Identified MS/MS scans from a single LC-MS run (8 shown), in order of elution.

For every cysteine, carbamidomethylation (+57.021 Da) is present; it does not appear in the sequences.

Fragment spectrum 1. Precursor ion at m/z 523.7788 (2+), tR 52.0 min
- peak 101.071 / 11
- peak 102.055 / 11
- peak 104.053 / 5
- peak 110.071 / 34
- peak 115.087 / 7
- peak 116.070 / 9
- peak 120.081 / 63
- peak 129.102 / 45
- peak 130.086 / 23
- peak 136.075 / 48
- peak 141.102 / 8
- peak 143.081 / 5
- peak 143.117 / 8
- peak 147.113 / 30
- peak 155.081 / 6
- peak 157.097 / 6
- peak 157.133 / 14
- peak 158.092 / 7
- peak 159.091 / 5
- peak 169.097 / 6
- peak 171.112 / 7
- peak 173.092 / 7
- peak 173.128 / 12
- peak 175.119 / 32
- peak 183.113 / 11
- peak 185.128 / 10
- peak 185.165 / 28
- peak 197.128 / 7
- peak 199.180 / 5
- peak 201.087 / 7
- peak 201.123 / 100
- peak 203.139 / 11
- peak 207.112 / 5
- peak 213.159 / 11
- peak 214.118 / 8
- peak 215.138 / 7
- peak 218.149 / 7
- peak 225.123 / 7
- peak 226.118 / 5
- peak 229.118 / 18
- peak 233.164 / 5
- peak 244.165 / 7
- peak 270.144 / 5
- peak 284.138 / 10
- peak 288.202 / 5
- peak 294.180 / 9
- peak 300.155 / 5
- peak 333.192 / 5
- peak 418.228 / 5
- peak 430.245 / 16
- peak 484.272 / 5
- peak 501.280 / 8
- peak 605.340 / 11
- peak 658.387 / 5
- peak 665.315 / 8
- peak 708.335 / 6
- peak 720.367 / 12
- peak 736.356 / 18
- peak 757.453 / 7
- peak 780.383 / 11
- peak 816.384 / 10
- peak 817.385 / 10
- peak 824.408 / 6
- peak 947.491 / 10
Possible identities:
* VGGLDFSPVR, high, 85%
* another sequence or form, very low, 15%
Annotated peaks:
120.081  imm(F)
129.102  a2
157.097  b2
158.092  y1-NH3
175.119  y1
214.118  b3
605.340  y5
720.367  y6
947.491  y9
Probable second peptide in the scan: DLAEDAPWK [z=2] - y1 147.113, b2 229.118, b3 300.155, y2 333.192, y3 430.245, y4 501.280, y7 816.384

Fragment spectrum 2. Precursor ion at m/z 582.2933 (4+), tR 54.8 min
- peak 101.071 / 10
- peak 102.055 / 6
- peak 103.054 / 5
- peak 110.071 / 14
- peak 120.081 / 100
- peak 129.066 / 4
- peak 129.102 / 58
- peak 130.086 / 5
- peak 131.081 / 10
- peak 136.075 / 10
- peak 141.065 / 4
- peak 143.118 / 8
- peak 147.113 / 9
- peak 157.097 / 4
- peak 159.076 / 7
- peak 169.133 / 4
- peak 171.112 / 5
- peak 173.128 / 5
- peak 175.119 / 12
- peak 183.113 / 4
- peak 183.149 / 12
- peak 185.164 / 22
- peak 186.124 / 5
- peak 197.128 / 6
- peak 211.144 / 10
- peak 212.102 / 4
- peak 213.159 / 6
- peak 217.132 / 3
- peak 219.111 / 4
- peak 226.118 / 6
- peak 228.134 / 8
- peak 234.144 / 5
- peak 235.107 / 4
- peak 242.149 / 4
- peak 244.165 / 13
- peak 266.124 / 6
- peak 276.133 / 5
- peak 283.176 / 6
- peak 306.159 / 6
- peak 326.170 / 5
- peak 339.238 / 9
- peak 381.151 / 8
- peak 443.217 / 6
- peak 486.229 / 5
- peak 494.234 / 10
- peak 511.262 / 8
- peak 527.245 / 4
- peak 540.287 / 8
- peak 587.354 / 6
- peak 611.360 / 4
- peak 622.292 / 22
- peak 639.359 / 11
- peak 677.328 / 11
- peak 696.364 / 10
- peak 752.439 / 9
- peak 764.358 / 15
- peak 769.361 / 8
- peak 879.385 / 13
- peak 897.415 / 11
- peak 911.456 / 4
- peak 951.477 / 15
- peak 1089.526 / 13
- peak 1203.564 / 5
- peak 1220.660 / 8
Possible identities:
* HQDLQFAGILNPLDSPHHMR, very high, 99%
Annotated peaks:
101.071  imm(Q)
110.071  imm(H)
120.081  imm(F)
129.066  int AG
143.118  int GI-CO
171.112  int GI
175.119  y1
183.149  int PL-CO
211.144  int PL
212.102  int NP
219.111  int FA
228.134  int LN
242.149  int LQ
266.124  b2
276.133  int QF
306.159  y2
326.170  int PLD
381.151  b3
443.217  y3
494.234  b4
622.292  b5
677.328  y5
764.358  y6
769.361  b6
879.385  y7
897.415  b8
1089.526  y9
1203.564  y10
Probable second peptide in the scan: ARPNTVIFQEPFVPK [z=3] - y1 147.113, y2 244.165, b5 540.287, y5 587.354, b6 639.359, b7 752.439

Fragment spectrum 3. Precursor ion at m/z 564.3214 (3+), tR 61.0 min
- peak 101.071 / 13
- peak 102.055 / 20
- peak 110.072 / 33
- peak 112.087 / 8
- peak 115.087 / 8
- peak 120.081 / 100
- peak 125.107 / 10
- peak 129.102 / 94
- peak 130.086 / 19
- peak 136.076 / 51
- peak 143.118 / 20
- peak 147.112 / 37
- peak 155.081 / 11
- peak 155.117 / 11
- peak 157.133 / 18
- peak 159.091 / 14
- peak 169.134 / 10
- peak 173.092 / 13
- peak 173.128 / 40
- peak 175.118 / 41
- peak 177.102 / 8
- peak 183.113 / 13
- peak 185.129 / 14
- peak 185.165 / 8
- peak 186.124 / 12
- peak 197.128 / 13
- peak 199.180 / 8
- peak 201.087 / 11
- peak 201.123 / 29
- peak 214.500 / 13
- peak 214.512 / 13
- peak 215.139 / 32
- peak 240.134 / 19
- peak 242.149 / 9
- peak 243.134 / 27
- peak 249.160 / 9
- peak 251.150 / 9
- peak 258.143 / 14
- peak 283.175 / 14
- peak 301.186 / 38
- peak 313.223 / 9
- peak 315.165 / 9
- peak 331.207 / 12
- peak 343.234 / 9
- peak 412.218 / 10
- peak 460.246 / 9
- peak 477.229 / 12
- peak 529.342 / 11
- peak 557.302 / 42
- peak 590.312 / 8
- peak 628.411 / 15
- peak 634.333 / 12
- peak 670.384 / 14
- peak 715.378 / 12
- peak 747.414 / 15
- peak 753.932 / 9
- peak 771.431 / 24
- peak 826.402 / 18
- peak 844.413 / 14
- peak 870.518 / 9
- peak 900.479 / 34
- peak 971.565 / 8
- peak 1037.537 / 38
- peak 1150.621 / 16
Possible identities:
* LSGIGILHETLPEVGR, very high, 99%
Annotated peaks:
102.055  imm(E)
110.072  imm(H)
112.087  imm(R-NH3)
173.128  a2
175.118  y1
183.113  b2-H2O
201.123  b2
240.134  b3-H2O
258.143  b3
315.165  int SGIG
331.207  y3
460.246  y4
557.302  y5
670.384  y6
771.431  y7
900.479  y8
1037.537  y9
1150.621  y10

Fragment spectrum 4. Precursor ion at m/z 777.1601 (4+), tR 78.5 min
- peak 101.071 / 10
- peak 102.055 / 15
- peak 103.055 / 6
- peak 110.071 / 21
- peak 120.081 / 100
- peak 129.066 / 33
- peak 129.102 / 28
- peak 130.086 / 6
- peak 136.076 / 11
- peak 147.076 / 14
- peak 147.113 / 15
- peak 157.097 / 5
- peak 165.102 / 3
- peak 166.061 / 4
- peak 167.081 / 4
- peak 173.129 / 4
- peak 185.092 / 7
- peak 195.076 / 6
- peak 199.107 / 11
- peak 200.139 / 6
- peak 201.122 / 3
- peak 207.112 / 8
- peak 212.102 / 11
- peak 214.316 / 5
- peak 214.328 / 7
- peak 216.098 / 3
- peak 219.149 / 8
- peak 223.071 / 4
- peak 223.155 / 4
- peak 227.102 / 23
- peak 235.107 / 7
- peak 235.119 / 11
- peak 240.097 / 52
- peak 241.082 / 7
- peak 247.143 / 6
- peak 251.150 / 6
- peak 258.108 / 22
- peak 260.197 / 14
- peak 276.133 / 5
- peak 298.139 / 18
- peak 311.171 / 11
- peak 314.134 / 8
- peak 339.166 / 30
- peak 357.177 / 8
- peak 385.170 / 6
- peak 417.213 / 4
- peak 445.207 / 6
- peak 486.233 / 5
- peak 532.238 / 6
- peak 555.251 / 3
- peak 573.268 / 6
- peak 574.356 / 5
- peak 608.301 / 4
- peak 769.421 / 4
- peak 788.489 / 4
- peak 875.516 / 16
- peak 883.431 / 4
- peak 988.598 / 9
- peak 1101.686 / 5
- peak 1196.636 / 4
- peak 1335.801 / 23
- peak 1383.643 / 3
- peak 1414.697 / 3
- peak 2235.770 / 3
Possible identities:
* EQVFSPEAFQELDLHPHLISTINTVLK, high, 90%
Annotated peaks:
101.071  imm(Q)
102.055  a1
110.071  imm(H)
120.081  imm(F)
129.102  y1-H2O
130.086  y1-NH3
147.113  y1
157.097  int SP-CO
167.081  int SP-H2O
173.129  int IS-CO
185.092  int SP
199.107  int PE-CO
201.122  int IS
207.112  int FS-CO
216.098  int NT
219.149  int VF-CO
223.155  int LH-CO
227.102  int PE
235.107  int FS
235.119  int HP
240.097  b2-H2O
241.082  b2-NH3
247.143  int VF
251.150  int LH
258.108  b2
260.197  y2
276.133  int FQ
298.139  int PEA
314.134  int SPE
339.166  b3-H2O
357.177  b3
385.170  int SPEA
445.207  int PEAF
486.233  b4-H2O
573.268  b5-H2O
574.356  y5
788.489  y7
875.516  y8
988.598  y9
1101.686  y10
1335.801  y12

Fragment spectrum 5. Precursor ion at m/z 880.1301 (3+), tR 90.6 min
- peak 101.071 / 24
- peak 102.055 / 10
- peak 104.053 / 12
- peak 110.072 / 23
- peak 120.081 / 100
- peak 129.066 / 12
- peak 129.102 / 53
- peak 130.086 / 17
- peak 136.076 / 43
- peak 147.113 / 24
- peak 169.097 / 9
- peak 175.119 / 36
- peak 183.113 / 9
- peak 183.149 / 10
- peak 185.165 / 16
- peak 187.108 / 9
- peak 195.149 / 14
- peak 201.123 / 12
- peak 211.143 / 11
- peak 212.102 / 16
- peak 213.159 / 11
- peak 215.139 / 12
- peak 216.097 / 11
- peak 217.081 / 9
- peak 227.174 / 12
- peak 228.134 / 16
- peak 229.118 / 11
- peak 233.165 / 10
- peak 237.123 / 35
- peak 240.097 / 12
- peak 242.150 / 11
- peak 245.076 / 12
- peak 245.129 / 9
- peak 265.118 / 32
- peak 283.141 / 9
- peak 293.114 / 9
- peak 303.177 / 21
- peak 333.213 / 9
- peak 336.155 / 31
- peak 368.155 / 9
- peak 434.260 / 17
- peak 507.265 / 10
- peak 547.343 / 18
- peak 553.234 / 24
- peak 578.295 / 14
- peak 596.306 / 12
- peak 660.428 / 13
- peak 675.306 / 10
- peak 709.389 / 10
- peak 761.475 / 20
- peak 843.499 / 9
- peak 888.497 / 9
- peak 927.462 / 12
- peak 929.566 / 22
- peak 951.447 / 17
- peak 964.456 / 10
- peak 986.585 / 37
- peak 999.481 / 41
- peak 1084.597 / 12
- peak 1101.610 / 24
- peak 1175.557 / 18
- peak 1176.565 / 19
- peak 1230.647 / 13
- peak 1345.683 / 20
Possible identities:
* TYALFIGDTVLVDEDGPATILTSVK, very high, 99%
Annotated peaks:
102.055  imm(E)
120.081  imm(F)
129.102  y1-H2O
130.086  y1-NH3
136.076  imm(Y)
147.113  y1
169.097  int PA
183.113  int TV-H2O
185.165  int VL-CO
187.108  int SV
201.123  int TV
213.159  int VL
215.139  int TI
217.081  int DT
227.174  int IL
237.123  a2
245.076  int DE
265.118  b2
333.213  y3
336.155  b3
434.260  y4
547.343  y5
578.295  b5-H2O
596.306  b5
660.428  y6
709.389  b6
761.475  y7
929.566  y9
986.585  y10
1101.610  y11
1230.647  y12
1345.683  y13

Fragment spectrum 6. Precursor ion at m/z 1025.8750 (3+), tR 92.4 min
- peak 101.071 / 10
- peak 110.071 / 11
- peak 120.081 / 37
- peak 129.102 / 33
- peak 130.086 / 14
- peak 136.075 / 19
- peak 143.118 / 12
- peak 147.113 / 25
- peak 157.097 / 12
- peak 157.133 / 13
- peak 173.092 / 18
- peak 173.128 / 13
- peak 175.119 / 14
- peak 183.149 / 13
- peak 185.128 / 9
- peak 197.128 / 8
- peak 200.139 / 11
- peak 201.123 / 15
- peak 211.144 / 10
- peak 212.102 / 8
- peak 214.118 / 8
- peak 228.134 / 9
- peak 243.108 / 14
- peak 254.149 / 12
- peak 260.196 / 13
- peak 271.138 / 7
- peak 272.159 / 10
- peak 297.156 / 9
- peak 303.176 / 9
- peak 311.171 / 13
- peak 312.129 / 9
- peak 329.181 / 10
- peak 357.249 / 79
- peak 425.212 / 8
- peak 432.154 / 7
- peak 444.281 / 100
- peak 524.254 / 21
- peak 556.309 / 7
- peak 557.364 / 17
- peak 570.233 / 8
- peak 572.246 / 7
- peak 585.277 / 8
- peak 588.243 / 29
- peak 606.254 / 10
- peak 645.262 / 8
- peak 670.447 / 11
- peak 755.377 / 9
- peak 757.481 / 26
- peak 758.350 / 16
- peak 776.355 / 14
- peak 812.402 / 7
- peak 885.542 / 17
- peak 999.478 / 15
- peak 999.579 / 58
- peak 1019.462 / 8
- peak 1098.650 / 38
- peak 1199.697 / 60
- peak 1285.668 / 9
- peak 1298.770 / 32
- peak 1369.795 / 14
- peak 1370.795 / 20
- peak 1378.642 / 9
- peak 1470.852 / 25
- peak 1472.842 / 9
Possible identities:
* GSM[+15.9949]GTGVGLGGFGGAGVGGITAVTVNQSLLSPLK, very high, 99%
Annotated peaks:
101.071  imm(Q)
120.081  imm(F)
129.102  y1-H2O
130.086  y1-NH3
147.113  y1
157.097  int GV
173.092  int TA
173.128  int VT-CO
183.149  int PL-CO
201.123  int VT
211.144  int PL
214.118  int VN
228.134  int GLG
243.108  int NQ
254.149  int GIT-H2O
260.196  y2
271.138  int GVGG
272.159  int GIT
311.171  int QSL-H2O
329.181  int QSL
357.249  y3
432.154  b5-H2O
444.281  y4
557.364  y5
588.243  b7-H2O
606.254  b7
645.262  b8-H2O
670.447  y6
757.481  y7
758.350  b9-H2O
776.355  b9
885.542  y8
999.579  y9
1019.462  b12-H2O
1098.650  y10
1199.697  y11
1298.770  y12
1369.795  y13
1370.795  y13 13C
1378.642  b17
1470.852  y14

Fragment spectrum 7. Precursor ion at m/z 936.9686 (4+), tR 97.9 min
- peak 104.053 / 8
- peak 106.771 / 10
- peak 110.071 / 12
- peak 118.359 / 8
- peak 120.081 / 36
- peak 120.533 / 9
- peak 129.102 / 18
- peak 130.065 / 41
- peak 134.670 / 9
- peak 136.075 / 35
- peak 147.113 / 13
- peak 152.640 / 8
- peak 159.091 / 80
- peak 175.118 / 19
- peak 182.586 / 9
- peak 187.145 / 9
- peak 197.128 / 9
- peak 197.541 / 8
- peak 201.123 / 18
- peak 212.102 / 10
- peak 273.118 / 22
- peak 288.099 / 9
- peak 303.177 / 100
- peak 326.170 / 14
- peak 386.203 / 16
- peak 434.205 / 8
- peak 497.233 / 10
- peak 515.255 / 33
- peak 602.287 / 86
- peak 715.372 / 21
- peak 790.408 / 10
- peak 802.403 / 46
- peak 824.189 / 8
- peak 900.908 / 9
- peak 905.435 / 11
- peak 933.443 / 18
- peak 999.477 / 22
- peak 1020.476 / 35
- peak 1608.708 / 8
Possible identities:
* TGNLQLYDLASGTLLETIAAHDGALWSMSLSPDQR, high, 90%
Annotated peaks:
104.053  imm(M)
110.071  imm(H)
136.075  imm(Y)
159.091  imm(W)
175.118  y1
201.123  int SL
273.118  b3
303.177  y2
386.203  b4
497.233  b5-NH3
515.255  y4
602.287  y5
715.372  y6
790.408  b7
802.403  y7
905.435  b8
933.443  y8
1020.476  y9

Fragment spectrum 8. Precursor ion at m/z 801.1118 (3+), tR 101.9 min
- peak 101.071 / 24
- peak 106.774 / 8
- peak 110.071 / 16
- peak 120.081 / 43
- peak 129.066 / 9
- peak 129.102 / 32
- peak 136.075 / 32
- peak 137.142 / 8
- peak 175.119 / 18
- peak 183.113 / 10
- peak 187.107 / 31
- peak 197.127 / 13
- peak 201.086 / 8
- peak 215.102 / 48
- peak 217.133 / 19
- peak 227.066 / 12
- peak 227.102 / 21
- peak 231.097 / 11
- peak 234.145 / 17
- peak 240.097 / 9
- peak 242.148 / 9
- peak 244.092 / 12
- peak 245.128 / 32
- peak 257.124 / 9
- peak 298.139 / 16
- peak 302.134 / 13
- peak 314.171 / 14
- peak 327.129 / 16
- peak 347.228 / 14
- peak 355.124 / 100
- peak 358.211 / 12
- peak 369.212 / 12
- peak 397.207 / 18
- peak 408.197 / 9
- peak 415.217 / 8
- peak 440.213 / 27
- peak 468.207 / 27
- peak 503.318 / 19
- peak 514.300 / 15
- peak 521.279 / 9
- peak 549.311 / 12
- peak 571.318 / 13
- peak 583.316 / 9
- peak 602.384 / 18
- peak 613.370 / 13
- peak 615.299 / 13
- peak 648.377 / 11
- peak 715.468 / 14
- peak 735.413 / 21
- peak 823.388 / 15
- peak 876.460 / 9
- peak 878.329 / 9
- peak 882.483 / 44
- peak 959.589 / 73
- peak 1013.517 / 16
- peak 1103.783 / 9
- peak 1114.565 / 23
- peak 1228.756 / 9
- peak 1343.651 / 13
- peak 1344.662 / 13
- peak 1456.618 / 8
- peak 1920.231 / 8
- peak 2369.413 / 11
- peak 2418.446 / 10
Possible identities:
* [-17.0265]-QDQIQQVVNHGLVPFLVGVLSK, very high, 99%
Annotated peaks:
101.071  imm(Q)
110.071  imm(H)
120.081  imm(F)
129.102  y1-H2O
227.066  b2
234.145  y2
327.129  a3
347.228  y3
355.124  b3
358.211  int PFL
408.197  int VNHG
440.213  a4
468.207  b4
503.318  y5
514.300  int PFLVG
602.384  y6
613.370  int PFLVGV
715.468  y7
823.388  b7
959.589  y9
1228.756  y12
1343.651  b12
1344.662  b12 13C

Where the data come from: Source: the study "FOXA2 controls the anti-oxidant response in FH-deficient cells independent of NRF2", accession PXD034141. Organism of origin: Mus musculus. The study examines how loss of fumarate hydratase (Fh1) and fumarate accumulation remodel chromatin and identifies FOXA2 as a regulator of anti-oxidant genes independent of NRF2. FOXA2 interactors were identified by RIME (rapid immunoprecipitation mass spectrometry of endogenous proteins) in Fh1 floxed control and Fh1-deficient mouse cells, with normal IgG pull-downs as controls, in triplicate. Experimental condition: strain: Fh1-/- clone 1 cell line; material: cells; genotype: Fh1 knockout; time: 48 hours culture; extract: RIME immunoprecipitation, on-bead tryptic digest. The peptides come from proteins digested with trypsin. The measurements used Q Exactive HF as the mass spectrometer and HCD for fragmentation.